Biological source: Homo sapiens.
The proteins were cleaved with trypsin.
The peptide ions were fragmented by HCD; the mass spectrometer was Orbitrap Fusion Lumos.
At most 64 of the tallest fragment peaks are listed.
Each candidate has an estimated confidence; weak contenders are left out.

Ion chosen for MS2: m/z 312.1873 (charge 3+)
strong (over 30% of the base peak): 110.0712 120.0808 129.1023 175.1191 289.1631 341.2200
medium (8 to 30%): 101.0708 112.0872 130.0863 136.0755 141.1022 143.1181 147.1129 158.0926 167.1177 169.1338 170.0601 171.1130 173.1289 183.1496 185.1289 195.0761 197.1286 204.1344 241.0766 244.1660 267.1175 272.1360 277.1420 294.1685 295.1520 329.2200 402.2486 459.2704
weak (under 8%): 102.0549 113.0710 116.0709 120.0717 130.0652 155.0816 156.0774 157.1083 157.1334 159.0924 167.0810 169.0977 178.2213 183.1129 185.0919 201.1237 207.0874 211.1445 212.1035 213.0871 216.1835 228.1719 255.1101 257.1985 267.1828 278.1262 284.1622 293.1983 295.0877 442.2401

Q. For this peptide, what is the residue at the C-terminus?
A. Arginine, i.e. R.

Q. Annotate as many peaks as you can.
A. 175.1191 y1 | 289.1631 y2 | 402.2486 y3 | 459.2704 y4 | 228.1719 b2 | 329.2200 b3 | 157.1083 y1-H2O | 158.0926 y1-NH3 | 272.1360 y2-NH3 | 442.2401 y4-NH3 | 211.1445 b2-NH3 | 112.0872 imm R-NH3 | 120.0808 imm F

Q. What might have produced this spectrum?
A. KVTFGLNR (confident)